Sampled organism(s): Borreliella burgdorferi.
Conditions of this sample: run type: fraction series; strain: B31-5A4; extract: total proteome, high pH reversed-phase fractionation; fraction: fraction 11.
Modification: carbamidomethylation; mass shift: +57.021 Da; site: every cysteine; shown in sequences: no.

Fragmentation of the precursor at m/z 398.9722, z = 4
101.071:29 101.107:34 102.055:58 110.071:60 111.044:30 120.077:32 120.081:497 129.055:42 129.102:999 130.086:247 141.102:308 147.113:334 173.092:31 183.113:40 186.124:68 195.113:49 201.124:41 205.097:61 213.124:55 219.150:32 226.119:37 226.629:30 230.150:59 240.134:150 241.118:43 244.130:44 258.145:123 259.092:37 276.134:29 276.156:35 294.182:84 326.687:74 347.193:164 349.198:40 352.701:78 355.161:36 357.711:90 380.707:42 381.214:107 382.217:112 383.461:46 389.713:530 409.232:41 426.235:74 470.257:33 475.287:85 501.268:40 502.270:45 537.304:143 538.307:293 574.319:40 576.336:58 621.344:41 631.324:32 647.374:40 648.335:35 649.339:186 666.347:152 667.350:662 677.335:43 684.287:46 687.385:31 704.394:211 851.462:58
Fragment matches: no ion series assigned
Leading candidate: none found
Observed mass: 1591.860 Da